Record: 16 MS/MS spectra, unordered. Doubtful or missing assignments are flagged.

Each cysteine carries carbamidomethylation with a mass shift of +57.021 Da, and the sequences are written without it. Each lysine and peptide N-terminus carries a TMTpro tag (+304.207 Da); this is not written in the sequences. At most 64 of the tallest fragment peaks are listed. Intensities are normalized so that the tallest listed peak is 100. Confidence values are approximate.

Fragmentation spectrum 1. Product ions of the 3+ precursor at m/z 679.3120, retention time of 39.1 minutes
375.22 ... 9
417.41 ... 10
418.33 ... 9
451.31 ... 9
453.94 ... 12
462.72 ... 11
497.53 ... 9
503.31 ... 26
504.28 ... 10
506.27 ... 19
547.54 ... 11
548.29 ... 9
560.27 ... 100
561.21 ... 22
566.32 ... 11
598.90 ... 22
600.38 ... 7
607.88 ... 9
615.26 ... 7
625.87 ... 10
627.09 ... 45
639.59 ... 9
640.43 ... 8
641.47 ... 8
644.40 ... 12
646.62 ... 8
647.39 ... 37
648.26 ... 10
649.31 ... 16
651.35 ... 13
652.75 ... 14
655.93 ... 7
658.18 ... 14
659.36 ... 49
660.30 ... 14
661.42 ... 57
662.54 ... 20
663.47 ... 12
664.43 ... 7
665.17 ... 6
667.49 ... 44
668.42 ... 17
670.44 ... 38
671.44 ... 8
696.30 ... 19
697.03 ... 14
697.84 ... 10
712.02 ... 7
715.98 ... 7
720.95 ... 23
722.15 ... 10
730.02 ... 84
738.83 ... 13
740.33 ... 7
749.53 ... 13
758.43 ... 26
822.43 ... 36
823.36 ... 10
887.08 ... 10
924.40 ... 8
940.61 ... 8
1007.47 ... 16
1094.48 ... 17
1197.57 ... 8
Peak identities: nothing assigned
Ranking: no peptide assigned

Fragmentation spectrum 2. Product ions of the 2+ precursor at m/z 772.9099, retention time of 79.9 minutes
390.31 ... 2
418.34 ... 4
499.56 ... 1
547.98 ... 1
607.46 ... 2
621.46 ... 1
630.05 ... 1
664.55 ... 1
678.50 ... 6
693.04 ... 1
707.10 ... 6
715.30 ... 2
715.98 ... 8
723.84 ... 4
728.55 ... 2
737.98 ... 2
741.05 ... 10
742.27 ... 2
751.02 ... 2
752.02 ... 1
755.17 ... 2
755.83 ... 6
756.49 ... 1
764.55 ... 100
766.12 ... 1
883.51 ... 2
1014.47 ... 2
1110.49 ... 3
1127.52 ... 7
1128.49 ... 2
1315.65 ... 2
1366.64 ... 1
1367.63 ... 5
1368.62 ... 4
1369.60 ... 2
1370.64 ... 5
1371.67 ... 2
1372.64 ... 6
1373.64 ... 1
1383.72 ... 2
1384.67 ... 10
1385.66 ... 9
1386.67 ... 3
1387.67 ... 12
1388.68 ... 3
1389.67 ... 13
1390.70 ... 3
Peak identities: nothing assigned
Ranking: no confident match

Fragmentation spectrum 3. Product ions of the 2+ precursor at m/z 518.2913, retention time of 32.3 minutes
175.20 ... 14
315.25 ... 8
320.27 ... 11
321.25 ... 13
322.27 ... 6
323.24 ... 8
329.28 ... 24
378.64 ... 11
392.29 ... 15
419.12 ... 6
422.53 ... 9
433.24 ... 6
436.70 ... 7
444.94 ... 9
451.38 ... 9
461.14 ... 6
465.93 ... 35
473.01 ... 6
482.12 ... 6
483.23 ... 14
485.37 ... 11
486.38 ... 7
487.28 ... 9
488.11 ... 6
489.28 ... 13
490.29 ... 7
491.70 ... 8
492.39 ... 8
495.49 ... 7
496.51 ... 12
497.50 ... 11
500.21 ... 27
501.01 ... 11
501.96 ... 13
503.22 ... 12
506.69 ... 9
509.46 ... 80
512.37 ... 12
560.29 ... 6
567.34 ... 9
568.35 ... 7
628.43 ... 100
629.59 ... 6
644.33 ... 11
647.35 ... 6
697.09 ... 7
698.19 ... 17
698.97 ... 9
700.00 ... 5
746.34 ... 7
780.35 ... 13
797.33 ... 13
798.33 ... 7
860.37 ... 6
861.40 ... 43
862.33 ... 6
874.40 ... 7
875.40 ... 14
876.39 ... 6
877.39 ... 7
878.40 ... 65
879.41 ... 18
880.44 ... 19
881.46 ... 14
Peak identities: 175.20 (y_1), 392.29 (b_1), 489.28 (b_2), 509.46 (parent-H2O 2+), 560.29 (b_3), 644.33 (y_6), 647.35 (b_4), 746.34 (b_5), 861.40 (b_6), 862.33 (b_6 iso1)
Ranking: {"SPASVDR": "tentative, 55%"}

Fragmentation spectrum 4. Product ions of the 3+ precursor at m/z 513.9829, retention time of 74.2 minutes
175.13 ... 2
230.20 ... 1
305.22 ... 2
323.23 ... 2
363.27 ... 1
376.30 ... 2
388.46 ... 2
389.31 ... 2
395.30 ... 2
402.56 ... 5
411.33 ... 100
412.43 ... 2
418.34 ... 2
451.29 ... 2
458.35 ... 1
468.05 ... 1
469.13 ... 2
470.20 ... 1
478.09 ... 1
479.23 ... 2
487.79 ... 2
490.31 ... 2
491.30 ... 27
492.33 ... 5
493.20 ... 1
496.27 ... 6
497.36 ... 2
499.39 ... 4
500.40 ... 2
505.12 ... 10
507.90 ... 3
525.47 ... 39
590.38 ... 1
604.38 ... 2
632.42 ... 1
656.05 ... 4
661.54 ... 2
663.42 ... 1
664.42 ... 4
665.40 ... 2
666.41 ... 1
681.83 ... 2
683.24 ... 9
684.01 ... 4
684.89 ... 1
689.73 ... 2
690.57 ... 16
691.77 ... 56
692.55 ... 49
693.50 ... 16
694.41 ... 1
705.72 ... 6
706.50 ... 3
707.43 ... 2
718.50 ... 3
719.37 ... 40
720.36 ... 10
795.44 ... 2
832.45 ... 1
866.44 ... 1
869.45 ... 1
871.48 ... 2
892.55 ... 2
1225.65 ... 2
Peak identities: 411.33 (y_4 2+), 491.30 (b_2), 492.33 (b_2 iso1), 525.47 (y_6 2+), 683.24 (b_7 2+), 690.57 (y_3-H2O), 719.37 (b_4), 720.36 (b_4 iso1)
Ranking: {"ADIDLTKR": "fair, 80%", "ADLDITKR": "speculative, 5%"}

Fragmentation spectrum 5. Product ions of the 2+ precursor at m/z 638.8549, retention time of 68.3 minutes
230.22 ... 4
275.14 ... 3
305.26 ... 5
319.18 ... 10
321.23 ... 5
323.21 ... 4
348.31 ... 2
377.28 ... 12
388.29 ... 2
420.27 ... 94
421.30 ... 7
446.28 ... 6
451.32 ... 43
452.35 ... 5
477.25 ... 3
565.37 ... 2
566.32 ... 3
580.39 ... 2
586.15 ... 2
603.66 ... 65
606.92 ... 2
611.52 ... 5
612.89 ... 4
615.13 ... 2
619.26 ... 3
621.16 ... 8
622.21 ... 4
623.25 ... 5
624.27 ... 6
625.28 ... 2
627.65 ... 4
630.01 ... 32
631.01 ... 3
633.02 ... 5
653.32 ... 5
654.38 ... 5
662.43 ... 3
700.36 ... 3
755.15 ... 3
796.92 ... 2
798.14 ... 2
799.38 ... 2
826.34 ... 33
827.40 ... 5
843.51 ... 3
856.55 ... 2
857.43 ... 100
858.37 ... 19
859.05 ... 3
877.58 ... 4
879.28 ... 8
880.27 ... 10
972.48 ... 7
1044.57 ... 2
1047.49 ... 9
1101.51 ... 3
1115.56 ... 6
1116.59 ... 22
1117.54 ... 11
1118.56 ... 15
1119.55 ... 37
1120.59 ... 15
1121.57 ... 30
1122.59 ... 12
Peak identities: nothing assigned
Ranking: no confident match

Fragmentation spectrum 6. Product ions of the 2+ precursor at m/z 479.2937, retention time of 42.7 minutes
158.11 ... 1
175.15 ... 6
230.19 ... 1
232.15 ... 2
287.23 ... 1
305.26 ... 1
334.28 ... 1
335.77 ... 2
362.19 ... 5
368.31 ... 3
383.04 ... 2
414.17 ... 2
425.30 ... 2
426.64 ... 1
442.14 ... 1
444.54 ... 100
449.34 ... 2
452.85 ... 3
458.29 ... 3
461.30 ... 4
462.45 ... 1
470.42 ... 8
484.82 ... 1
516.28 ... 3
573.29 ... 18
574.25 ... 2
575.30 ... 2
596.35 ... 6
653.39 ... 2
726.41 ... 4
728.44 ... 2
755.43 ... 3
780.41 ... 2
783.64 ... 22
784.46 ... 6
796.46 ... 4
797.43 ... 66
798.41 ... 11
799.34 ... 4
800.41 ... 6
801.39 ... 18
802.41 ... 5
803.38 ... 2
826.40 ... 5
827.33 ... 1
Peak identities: 175.15 (y_1), 362.19 (b_1), 368.31 (y_3-NH3), 470.42 (parent-H2O 2+), 516.28 (b_3), 573.29 (b_4), 574.25 (b_4 iso1), 596.35 (y_6), 755.43 (a_6), 783.64 (b_6), 784.46 (b_6 iso1)
Ranking: {"GPGGPLR": "speculative, 35%"}

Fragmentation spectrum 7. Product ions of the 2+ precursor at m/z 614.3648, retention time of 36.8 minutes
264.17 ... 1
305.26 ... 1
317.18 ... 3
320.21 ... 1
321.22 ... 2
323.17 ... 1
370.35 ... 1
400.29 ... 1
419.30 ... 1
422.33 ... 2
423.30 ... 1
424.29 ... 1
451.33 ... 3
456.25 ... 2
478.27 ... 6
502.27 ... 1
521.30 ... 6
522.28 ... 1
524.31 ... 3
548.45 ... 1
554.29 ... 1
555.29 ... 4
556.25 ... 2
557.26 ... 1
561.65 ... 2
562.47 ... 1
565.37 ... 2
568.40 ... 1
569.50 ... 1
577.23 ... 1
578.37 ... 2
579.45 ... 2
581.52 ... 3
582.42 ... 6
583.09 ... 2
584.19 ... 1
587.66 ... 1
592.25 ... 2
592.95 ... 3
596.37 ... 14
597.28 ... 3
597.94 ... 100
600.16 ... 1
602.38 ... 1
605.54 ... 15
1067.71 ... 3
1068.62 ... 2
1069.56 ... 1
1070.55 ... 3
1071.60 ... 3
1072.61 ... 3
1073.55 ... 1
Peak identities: nothing assigned
Ranking: no peptide assigned

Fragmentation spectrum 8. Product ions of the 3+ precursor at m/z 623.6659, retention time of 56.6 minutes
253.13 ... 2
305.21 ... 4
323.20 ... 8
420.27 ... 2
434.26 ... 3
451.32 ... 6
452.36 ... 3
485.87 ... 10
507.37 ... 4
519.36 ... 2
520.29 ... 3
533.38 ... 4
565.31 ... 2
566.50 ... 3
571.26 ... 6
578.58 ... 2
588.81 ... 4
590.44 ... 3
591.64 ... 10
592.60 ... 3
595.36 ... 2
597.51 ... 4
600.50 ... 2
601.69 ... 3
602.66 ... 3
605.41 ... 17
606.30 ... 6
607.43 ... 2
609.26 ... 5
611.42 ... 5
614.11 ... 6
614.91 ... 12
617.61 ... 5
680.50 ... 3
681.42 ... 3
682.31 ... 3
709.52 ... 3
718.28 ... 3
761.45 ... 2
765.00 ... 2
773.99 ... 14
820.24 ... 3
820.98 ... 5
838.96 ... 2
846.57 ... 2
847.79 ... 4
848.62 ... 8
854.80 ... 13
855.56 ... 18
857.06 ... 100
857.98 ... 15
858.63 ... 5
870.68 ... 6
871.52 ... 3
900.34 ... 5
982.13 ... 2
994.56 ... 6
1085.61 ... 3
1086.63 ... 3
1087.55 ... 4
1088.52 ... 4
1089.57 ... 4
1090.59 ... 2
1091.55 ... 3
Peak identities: nothing assigned
Ranking: not identified

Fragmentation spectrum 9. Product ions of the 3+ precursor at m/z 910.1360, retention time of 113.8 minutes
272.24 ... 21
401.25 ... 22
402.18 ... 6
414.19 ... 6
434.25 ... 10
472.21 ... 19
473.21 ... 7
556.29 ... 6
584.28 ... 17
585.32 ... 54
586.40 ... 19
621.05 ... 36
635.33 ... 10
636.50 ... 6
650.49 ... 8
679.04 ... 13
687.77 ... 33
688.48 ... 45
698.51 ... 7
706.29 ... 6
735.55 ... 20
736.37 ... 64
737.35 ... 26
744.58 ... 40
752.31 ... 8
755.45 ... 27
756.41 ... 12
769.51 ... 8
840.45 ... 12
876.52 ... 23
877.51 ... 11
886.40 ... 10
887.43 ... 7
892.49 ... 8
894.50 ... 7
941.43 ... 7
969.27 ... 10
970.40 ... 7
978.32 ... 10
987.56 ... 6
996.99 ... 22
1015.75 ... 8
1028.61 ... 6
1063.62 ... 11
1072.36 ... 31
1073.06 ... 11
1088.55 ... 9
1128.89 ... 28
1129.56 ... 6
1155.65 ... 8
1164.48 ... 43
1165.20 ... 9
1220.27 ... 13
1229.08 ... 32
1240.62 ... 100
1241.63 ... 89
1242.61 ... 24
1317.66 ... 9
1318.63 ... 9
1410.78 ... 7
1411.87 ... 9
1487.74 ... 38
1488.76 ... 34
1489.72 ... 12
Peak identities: nothing assigned
Ranking: no confident match

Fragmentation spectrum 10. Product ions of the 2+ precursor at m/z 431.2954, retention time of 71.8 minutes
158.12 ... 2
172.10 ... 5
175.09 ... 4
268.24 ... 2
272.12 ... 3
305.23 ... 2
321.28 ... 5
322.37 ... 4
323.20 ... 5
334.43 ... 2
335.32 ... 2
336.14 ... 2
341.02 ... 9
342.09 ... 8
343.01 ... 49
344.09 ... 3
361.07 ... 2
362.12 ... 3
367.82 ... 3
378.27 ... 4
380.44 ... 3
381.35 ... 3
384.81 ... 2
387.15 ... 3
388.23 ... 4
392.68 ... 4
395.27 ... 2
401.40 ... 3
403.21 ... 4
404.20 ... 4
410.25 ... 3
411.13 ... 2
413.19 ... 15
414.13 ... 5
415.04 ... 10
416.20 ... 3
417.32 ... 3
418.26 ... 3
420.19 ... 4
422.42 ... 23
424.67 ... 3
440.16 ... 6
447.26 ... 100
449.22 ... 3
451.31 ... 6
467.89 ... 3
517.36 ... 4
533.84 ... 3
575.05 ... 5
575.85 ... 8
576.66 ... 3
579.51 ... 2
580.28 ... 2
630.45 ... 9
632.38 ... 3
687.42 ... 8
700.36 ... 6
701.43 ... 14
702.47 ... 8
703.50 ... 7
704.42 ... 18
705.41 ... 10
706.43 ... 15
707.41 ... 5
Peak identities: nothing assigned
Ranking: no confident match

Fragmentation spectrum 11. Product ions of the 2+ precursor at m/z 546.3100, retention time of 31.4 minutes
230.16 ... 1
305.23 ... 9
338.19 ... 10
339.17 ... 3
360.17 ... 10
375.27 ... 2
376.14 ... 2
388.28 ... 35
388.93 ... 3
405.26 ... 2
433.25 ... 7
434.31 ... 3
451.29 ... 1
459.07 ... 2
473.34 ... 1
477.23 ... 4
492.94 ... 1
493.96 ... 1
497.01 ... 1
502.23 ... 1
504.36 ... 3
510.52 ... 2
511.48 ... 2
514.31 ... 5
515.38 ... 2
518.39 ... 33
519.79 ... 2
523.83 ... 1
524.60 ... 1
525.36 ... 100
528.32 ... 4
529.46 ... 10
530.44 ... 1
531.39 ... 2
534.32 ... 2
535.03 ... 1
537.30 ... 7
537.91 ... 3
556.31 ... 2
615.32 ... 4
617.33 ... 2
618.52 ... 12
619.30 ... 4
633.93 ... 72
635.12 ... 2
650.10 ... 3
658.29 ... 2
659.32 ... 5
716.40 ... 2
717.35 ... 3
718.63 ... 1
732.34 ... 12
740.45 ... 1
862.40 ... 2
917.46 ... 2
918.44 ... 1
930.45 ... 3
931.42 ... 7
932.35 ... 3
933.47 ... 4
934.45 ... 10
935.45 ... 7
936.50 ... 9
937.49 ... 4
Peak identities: nothing assigned
Ranking: no peptide assigned

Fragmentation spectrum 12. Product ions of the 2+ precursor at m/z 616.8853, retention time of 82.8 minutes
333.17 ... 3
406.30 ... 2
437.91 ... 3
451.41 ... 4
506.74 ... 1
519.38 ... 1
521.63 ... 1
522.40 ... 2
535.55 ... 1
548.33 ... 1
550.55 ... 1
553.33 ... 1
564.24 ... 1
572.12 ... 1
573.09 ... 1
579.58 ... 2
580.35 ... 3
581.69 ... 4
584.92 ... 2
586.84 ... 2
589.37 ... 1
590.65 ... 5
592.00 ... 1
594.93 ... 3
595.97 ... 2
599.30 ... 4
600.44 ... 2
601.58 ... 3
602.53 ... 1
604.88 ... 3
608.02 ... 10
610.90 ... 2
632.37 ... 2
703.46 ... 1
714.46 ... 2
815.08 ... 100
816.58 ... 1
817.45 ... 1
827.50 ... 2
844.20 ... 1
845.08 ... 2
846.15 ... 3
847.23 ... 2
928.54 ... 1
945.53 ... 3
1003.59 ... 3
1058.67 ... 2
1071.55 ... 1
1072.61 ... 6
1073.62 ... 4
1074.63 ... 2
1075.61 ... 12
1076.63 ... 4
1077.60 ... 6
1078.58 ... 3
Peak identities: 406.30 (b_1), 608.02 (parent-H2O 2+), 827.50 (y_8), 945.53 (b_7), 1058.67 (b_8)
Ranking: {"TILANGALR": "good, 90%"}
Precursor error: -1.0 ppm; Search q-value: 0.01; Order taken from the database: I2-A7

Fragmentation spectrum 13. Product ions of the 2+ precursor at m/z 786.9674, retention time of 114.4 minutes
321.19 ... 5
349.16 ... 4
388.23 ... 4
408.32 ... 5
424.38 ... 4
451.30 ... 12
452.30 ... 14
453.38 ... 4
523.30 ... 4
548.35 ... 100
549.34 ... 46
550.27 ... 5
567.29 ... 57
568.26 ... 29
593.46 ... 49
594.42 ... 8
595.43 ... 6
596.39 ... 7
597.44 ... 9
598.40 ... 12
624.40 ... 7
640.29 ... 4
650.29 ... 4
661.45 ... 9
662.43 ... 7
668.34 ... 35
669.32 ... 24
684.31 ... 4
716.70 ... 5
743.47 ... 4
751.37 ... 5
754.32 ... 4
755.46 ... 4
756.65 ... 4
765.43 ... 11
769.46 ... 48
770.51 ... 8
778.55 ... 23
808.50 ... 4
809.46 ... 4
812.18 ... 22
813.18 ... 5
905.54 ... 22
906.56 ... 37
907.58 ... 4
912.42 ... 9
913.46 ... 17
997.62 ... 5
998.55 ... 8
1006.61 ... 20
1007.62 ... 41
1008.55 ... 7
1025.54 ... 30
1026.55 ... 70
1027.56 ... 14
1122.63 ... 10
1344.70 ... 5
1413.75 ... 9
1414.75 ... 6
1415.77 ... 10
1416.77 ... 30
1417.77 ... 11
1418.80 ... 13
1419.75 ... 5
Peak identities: nothing assigned
Ranking: unassigned

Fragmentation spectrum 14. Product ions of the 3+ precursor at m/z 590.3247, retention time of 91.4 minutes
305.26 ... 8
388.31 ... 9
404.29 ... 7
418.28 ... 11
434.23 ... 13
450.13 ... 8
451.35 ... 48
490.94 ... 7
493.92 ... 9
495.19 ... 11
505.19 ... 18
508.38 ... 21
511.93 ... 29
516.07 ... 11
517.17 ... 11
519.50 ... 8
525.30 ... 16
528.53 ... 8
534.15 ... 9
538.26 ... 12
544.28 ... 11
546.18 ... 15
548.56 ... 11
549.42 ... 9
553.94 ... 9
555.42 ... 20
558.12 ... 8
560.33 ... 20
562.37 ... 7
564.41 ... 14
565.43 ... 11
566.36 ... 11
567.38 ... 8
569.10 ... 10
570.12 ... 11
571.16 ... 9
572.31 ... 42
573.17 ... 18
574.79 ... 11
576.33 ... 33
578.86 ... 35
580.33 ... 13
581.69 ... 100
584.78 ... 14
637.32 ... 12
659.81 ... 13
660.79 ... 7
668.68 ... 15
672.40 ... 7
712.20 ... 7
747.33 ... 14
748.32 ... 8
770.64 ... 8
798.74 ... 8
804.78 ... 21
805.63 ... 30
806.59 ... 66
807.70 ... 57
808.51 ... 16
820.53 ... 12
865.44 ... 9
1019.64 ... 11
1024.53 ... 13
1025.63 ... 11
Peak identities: nothing assigned
Ranking: no reliable match

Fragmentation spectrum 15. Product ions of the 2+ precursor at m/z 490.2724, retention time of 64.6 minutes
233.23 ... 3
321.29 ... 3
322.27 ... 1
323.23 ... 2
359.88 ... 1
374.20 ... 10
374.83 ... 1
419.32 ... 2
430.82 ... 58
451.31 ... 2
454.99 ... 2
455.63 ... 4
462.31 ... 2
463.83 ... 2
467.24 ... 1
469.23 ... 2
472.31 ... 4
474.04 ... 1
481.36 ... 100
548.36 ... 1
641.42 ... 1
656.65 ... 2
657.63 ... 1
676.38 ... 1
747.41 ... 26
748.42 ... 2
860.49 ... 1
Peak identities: nothing assigned
Ranking: unassigned

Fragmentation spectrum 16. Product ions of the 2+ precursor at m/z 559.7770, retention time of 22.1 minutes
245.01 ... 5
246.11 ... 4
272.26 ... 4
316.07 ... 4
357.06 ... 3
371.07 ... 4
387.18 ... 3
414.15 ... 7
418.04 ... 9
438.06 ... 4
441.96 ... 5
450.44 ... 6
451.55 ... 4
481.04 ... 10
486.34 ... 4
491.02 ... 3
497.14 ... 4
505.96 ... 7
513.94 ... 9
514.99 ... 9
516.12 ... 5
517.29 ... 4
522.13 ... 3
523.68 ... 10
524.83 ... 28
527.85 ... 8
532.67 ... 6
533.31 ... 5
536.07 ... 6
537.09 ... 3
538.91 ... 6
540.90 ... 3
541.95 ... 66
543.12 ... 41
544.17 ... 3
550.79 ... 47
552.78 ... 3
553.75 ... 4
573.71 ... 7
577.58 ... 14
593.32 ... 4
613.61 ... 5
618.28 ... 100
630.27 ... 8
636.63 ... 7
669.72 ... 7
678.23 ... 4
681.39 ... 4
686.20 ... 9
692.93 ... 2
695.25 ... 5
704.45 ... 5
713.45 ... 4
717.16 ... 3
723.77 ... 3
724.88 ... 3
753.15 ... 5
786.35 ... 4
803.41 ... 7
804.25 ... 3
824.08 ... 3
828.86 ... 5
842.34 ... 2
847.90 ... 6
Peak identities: nothing assigned
Ranking: unidentified

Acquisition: The biological material was derived from Homo sapiens. Sample conditions: strain: HEK293; material: streptavidin pulldown of cell lysate; extract: biotinylated proteins (BASU proximity labelling, streptavidin enrichment); mixed conditions: ZIKV sfRNA-BoxB or control RNA motif, Zika virus or mock infection. Digestion enzyme: trypsin. The measurements used Q Exactive HF as the mass spectrometer and CID for fragmentation. The fragment scans are low resolution (about ±0.5 m/z).